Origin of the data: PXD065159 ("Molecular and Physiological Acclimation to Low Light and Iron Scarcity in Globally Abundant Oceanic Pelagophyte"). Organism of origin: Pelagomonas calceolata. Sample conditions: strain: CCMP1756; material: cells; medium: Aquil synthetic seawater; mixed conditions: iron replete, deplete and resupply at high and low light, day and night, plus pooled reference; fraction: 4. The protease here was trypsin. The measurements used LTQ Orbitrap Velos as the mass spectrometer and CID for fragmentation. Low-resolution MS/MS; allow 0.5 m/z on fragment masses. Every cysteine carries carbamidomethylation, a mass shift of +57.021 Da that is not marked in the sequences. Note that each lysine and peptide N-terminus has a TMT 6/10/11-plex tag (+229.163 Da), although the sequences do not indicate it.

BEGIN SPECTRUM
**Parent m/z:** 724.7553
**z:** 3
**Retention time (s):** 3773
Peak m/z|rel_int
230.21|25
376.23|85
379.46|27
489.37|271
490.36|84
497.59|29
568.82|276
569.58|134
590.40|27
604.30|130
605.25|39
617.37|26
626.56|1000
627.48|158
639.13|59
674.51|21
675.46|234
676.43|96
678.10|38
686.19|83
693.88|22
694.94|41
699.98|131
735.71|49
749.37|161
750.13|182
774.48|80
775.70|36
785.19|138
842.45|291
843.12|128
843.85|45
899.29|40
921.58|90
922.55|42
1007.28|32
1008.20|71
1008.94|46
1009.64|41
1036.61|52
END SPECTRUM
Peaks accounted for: 376.23 (y1), 379.46 (b3++), 489.37 (y2), 490.36 (y2 iso1), 568.82 (b6++), 604.30 (y3), 605.25 (y3 iso1), 617.37 (b7-H2O++), 626.56 (b7++), 675.46 (y4), 676.43 (y4 iso1), 749.37 (b9++), 774.48 (y5), 785.19 (b10++), 842.45 (b11++), 899.29 (b12++), 921.58 (y6), 922.55 (y6 iso1), 1036.61 (y7)
Rank 1: KGLTYDDFVADLK
Confidence in the match: secure
Modifications: only the fixed ones
Chemical formula: C92[13C]12H165N18[15N]3O28
Monoisotopic mass: 2171.2447 Da
Precursor error: -0.3 ppm
Intensity explained: 69%
Bonds covered: 8 of 12
Precursor neutral mass: 2171.244 Da
Residues whose order the peaks leave open: K1-L3, T4-D6